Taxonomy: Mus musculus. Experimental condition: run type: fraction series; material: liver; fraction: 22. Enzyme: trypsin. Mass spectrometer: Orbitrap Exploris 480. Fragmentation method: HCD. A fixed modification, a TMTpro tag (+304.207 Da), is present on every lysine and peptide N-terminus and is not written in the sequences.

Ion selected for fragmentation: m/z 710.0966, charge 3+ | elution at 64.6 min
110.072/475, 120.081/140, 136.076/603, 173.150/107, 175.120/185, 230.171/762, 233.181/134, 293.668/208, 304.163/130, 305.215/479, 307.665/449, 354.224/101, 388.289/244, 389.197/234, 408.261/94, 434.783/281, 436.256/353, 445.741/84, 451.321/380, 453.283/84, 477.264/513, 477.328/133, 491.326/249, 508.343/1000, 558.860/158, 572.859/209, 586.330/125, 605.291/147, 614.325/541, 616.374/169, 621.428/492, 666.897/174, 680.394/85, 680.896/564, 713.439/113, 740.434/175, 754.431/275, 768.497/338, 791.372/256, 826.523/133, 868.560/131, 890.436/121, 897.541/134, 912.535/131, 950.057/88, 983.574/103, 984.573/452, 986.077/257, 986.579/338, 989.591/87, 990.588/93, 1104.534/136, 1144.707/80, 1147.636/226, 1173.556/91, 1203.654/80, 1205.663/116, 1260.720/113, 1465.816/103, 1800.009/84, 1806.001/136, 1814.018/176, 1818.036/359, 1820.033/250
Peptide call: MKLYSEFLGK
Conf.: confident
Modifications: only the fixed ones
Theoretical neutral mass: 2127.2584 Da
Precursor mass error: +4.5 ppm
Share of listed intensity explained: 44%
Bond coverage: 9 of 9
Measured neutral mass: 2127.268 Da
Labelled peaks:
110.072/475 <unassigned>, 120.081/140 <F immonium>, 136.076/603 <Y immonium>, 173.150/107 <unassigned>, 175.120/185 <unassigned>, 230.171/762 <unassigned>, 233.181/134 <unassigned>, 293.668/208 <unassigned>, 304.163/130 <unassigned>, 305.215/479 <tag ion>, 307.665/449 <unassigned>, 354.224/101 <unassigned>, 388.289/244 <unassigned>, 389.197/234 <unassigned>, 408.261/94 <a1+>, 434.783/281 <b2++>, 436.256/353 <b1+>, 445.741/84 <unassigned>, 451.321/380 <y1+>, 453.283/84 <unassigned>, 477.264/513 <unassigned>, 477.328/133 <unassigned>, 491.326/249 <b3++>, 508.343/1000 <y2+>, 558.860/158 <unassigned>, 572.859/209 <b4++>, 586.330/125 <unassigned>, 605.291/147 <unassigned>, 614.325/541 <unassigned>, 616.374/169 <b5++>, 621.428/492 <y3+>, 666.897/174 <unassigned>, 680.394/85 <unassigned>, 680.896/564 <b6++>, 713.439/113 <unassigned>, 740.434/175 <unassigned>, 754.431/275 <b7++>, 768.497/338 <y4+>, 791.372/256 <unassigned>, 826.523/133 <unassigned>, 868.560/131 <b2+>, 890.436/121 <unassigned>, 897.541/134 <y5+>, 912.535/131 <unassigned>, 950.057/88 <unassigned>, 983.574/103 <unassigned>, 984.573/452 <y6+>, 986.077/257 <unassigned>, 986.579/338 <unassigned>, 989.591/87 <unassigned>, 990.588/93 <unassigned>, 1104.534/136 <unassigned>, 1144.707/80 <b4+>, 1147.636/226 <y7+>, 1173.556/91 <unassigned>, 1203.654/80 <unassigned>, 1205.663/116 <unassigned>, 1260.720/113 <y8+>, 1465.816/103 <unassigned>, 1800.009/84 <unassigned>, 1806.001/136 <unassigned>, 1814.018/176 <unassigned>, 1818.036/359 <unassigned>, 1820.033/250 <unassigned>